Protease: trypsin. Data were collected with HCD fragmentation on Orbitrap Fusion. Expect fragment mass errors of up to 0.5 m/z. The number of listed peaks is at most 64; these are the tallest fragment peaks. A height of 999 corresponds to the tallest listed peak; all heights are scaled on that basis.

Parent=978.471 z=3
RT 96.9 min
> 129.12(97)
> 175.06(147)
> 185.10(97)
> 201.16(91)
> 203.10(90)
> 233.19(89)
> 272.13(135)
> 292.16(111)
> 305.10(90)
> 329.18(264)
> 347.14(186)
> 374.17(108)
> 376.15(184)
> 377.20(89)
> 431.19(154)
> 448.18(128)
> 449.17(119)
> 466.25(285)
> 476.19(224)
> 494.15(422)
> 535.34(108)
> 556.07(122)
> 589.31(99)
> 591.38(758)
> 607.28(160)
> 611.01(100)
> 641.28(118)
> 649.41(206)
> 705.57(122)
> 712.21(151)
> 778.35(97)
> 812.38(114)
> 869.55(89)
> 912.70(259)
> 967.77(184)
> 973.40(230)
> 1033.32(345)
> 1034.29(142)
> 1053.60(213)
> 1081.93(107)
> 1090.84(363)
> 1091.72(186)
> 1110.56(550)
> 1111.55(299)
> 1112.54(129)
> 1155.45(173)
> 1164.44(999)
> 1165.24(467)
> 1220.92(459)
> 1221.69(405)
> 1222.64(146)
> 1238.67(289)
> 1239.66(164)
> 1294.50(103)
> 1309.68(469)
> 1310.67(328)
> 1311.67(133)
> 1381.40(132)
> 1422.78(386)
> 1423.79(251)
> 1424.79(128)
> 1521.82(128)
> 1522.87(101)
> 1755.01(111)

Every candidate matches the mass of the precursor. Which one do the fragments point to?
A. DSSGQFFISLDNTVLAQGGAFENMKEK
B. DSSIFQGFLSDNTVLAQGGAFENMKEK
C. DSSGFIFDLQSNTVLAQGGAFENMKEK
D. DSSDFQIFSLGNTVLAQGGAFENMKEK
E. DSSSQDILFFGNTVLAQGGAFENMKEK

C. Counting the matched b and y ions gives 16 for A, 14 for B, 24 for C, 14 for D and 15 for E.

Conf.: 99%
Annotation: y1-H2O at 129.12; a2 at 175.06; b2-H2O at 185.10; b2 at 203.10; b3-H2O at 272.13; b4-H2O at 329.18; b4 at 347.14; a5 at 466.25; b5-H2O at 476.19; b5 at 494.15; y4 at 535.34; y10++ or b10++ at 556.07; b6-H2O at 589.31; b6 at 607.28; y5 at 649.41; y13++ at 712.21; y6 at 778.35; y17++ or b17++ at 912.70; y18-H2O++ at 967.77; y19++ at 1033.32; y9 at 1053.60; y20++ at 1090.84; y10 or b10 at 1110.56; y21++ at 1164.44; y22++ at 1220.92; y11 at 1238.67; y11 M+1 at 1239.66; y12 at 1309.68; y12 M+1 at 1310.67; y13 at 1422.78; y13 M+1 at 1423.79; y14 at 1521.82; y14 M+1 at 1522.87